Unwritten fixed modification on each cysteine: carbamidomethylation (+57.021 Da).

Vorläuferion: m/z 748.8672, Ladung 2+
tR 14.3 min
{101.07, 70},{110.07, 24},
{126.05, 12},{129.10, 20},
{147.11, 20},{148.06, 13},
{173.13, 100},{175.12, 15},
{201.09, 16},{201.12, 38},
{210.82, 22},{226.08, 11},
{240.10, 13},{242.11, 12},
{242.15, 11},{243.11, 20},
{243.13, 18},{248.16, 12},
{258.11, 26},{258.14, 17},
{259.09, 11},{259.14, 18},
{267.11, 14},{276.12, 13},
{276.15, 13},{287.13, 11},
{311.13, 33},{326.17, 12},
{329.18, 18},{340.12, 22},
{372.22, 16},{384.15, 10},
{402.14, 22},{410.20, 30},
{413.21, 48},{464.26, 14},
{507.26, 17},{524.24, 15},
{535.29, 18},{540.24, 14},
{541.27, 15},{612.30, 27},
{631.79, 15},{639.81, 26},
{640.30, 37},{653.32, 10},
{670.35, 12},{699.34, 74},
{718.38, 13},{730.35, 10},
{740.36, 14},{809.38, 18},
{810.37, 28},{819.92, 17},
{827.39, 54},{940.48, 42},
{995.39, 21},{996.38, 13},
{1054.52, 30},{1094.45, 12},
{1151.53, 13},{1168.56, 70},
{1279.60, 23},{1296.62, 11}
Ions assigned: y1+ +K 147.11, y2+ +E 276.15, y3+ +H 413.21, y4+ +Q 541.27, y5+ +A 612.30, y6+ +S 699.34, y7+ +Q 827.39, y8+ +L 940.48, y9+ +N 1054.52, y10+ +N 1168.56, y11+ +Q 1296.62, b2+ +SL 201.12, b3+ +Q 329.18, b6+ +NNL 670.35, y1-H2O+ 129.10, y2-H2O+ 258.14, y4-NH3+ 524.24, y7-H2O+ 809.38, y7-NH3+ 810.37, y10-NH3+ 1151.53, y11-NH3+ 1279.60, y11-H2O++ 639.81, y11-NH3++ 640.30, b5-NH3+ 540.24, b6-NH3+ 653.32, a2+ 173.13, precursor-NH3++ 740.36, int LQ 242.15, int QN 243.11, int HE 267.11, int QSA 287.13, Imm-Q 101.07, Imm-H 110.07
Plausible peptides:
1. SLQNNLQSAQHEK | good
PTMs: none; Formula: C61H101N21O23; Theoretical neutral mass: 1495.7379 Da; Precursor mass error: -12.1 ppm; Share of listed intensity explained: 65%; Protein: Very long-chain specific acyl-CoA dehydrogenase, mitochondrial (LOC116295518, A0A6P8HV19); Position in protein: 569-581

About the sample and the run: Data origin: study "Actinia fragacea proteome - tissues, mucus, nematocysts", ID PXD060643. Sampled organism(s): Actinia fragacea. Conditions of this sample: extract: SDT buffer protein extract, trypsin digest. The digesting enzyme was trypsin. The peptide ions were fragmented by HCD; the mass spectrometer was Q Exactive HF.